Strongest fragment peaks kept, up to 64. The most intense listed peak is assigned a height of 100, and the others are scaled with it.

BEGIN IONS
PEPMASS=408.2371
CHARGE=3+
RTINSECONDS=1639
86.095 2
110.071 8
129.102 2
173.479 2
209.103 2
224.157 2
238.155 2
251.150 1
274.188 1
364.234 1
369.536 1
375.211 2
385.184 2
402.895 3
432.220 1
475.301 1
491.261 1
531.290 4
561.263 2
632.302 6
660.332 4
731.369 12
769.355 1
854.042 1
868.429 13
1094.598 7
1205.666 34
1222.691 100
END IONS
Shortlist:
#1 KLIHAEQERV (0.99)
PTMs: none; Elemental formula: C53H91N17O16; Precursor error: +5.3 ppm; Intensity explained: 71%; Cleavages seen: 7 of 9; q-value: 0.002; Source protein: Centrosomal protein kizuna (KIZ, Q2M2Z5); Taxon: Homo sapiens; Measured neutral mass: 1221.689 Da; Order taken from the database: Q7-E8, R9-V10
Assignments: 274.188 -> y2+; 531.290 -> y4+; 660.332 -> y5+; 731.369 -> y6+; 868.429 -> y7+; 491.261 -> y8++; 1094.598 -> y9+; 475.301 -> b4-NH3+; 238.155 -> b4-NH3++; 1222.691 -> precursor+; 364.234 -> LIH internal; 86.095 -> imm(L/I); 110.071 -> imm(H)

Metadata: The sample was taken from Homo sapiens. Recorded for this sample: run type: fraction series; strain: SK-N-MC expressing HLA-A*02:01; material: cells; health: Ewing sarcoma; treatment: untreated; extract: HLA class I peptides (bb7.2 immunoprecipitation); fraction: 3. The peptides went into the measurement without being digested by a protease. What were the spectra measured on? Orbitrap Fusion.